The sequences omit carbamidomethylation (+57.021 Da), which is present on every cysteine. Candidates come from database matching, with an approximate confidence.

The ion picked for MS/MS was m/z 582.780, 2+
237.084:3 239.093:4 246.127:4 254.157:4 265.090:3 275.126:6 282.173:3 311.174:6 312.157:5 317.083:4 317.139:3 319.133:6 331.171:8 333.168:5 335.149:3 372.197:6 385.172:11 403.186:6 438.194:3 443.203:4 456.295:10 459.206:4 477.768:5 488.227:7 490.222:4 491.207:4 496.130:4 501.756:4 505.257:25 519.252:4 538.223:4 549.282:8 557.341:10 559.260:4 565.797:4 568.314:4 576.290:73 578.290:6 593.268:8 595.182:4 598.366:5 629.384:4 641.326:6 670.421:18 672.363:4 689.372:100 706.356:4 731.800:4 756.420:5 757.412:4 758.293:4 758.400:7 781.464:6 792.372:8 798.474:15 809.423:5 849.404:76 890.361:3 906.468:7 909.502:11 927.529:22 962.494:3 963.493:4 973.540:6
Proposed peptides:
  SDICIAGICR | secure
Chemical formula: C46H81N15O16S2
Matched intensity: 48%
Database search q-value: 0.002
Neutral mass: 1163.545 Da
Order not shown by the fragments: S1-D2, G7-I8, C9-R10
Matched peaks:
* 317.139 = y2-H2O+
* 335.149 = y2+
* 488.227 = y4-NH3+
* 505.257 = y4+
* 559.260 = y5-NH3+
* 576.290 = y5+
* 689.372 = y6+
* 849.404 = y7+
* 962.494 = y8+
* 963.493 = y8+ iso1

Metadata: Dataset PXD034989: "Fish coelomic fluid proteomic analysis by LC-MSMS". The enzyme used for digestion was trypsin. Source instrument: timsTOF Pro.